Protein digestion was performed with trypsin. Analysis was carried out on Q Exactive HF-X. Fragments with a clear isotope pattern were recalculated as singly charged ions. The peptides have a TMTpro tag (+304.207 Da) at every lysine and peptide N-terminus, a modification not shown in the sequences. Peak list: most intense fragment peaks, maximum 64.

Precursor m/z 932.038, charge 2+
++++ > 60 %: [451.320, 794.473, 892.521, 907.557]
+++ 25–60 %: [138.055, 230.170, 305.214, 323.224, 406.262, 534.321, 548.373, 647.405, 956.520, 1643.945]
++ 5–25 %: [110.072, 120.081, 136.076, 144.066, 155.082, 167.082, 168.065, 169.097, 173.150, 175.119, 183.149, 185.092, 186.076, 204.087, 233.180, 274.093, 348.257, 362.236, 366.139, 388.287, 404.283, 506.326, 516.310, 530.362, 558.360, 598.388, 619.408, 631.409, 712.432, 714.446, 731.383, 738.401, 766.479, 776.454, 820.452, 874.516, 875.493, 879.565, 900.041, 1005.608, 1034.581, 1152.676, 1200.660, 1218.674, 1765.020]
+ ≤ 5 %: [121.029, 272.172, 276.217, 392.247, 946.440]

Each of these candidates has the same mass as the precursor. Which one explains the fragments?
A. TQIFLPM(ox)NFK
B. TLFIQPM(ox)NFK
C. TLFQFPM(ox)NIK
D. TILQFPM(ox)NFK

A fits best. b and y ions matched: 9 for A, 6 for B, 3 for C and 6 for D.

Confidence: almost certain
Annotation: 892.52 (y5-CH4SO) | 794.47 (b4) | 451.32 (y1) | 907.56 (b5) | 647.41 (b3) | 305.21 (whole tag) | 534.32 (b2) | 406.26 (b1) | 956.52 (y5) | 712.43 (y3) | 120.08 (immonium F) | 619.41 (a3) | 766.48 (a4) | 900.04 (precursor-CH4SO++) | 598.39 (y2) | 1005.61 (y6-CH4SO) | 1152.68 (y7-CH4SO) | 879.57 (a5) | 516.31 (b2-H2O) | 506.33 (a2)